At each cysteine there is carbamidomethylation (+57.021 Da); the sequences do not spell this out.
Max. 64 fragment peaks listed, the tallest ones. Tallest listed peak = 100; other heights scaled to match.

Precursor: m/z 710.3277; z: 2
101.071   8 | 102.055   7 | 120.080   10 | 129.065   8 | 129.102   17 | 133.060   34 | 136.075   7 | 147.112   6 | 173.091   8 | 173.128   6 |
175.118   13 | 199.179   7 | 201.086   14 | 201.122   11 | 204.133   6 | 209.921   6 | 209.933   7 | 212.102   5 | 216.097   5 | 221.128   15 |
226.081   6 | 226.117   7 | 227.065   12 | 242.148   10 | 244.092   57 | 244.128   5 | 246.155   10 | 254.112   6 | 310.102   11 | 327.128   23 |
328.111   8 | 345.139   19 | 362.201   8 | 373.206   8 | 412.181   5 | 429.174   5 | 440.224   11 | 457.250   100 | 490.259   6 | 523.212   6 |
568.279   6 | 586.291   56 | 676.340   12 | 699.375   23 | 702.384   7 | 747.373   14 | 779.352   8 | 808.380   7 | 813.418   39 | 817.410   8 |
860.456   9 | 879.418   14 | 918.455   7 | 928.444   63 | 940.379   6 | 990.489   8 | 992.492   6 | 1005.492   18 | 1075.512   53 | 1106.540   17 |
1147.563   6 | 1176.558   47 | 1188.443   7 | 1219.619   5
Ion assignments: 175.118 = y1 +R, 246.155 = y2 +A, 457.250 = y4 +PN, 586.291 = y5 +E, 699.375 = y6 +I, 813.418 = y7 +N, 928.444 = y8 +D, 1075.512 = y9 +F, 1176.558 = y10 +T, 244.092 = b2 +DQ, 345.139 = b3 +T, 440.224 = y4-NH3, 568.279 = y5-H2O, 226.081 = b2-H2O, 227.065 = b2-NH3, 327.128 = b3-H2O, 328.111 = b3-NH3, 216.097 = a2, 212.102 = int. PN, 412.181 = int. EPNA, 101.071 = imm Q, 102.055 = imm E, 120.080 = imm F
First choice: DQTFDNIEPNAR
ID confidence: very high
Modified residues: none | Molecular formula: C59H90N18O23 | Mass error: -1.2 ppm | Intensity explained: 61% | Residues whose order the peaks leave open: D1-Q2, P9-N10
Probable co-eluting peptide: EAAGTELAWQSAGK, charge 2, m/z 709.85; its peaks: 147.112 = y1, 201.086 = b2, 204.133 = y2, 362.201 = y4, 490.259 = y5, 676.340 = y6, 747.373 = y7, 860.456 = y8, 1147.563 = y11

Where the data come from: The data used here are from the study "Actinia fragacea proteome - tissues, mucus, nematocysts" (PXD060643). The sample under study is from Actinia fragacea. Sample details: extract: SDT buffer protein extract, trypsin digest. Peptides were produced with trypsin as the protease. Instrument of acquisition: Q Exactive HF.